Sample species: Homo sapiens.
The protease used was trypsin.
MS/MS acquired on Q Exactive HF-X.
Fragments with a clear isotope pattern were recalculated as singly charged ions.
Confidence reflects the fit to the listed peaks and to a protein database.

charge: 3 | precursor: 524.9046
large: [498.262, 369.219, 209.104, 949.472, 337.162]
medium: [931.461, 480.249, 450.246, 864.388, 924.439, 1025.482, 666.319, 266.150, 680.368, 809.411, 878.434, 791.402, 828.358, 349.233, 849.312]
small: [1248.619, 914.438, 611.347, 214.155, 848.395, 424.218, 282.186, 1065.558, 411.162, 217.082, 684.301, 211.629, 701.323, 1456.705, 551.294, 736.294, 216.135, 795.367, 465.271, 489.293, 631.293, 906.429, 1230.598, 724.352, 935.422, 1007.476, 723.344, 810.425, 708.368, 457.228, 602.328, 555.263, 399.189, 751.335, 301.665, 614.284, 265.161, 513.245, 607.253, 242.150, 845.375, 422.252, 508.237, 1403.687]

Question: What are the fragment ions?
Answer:
b_2	209.104
internal QI-CO	214.155
internal TD	217.082
internal QI	242.150
y_2-NH3	265.161
y_2	282.186
b_3	337.162
y_3	369.219
a_4	422.252
b_4	450.246
y_4-H2O	480.249
y_4	498.262
y_9-H3PO4(2+)	513.245
b_5	551.294
y_5	611.347
b_6	666.319
y_6-H3PO4	680.368
y_12(2+)	751.335
b_7	795.367
y_7-H3PO4	809.411
b_8-H3PO4	864.388
y_8-H3PO4	924.439
y_9-H3PO4	1025.482
y_12-H3PO4	1403.687

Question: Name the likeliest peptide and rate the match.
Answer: AHQITDES(ph)LESTR(+6)
ID confidence: 0.99

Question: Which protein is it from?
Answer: Synaptosomal-associated protein 23 (SNAP23, O00161), residues 13 to 25.

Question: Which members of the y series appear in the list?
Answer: y2, y3, y4, y5 and y12.

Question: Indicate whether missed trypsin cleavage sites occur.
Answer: Zero missed sites.

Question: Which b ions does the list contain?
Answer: b2, b3, b4, b5, b6 and b7.